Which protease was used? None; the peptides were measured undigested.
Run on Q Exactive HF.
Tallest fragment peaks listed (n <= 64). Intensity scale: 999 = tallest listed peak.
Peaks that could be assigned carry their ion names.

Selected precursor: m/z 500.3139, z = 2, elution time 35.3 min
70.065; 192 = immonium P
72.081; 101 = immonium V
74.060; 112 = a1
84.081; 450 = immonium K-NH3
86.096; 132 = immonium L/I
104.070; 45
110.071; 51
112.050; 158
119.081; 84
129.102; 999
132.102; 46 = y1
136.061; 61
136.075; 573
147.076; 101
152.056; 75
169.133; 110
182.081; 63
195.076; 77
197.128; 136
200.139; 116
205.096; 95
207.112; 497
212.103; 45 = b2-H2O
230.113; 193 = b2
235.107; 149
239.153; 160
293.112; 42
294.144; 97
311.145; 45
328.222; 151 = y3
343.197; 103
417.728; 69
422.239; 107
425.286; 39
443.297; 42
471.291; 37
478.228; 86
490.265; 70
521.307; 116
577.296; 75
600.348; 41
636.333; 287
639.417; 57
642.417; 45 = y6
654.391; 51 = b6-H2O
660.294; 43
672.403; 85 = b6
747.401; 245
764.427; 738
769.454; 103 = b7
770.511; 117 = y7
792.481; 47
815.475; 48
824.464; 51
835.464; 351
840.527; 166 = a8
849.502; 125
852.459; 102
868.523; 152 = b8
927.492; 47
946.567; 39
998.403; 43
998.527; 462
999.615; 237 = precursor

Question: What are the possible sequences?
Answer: TQKSKVPVL - 0.99
Probable co-eluting peptide: YAKDVKFGA (2+, m/z 499.77): y2 147.076, b2 235.107, y3 294.144, y4 422.239, b4 478.228, y5 521.307, b5 577.296, y6 636.333, y7 764.427, y8 835.464, b7 852.459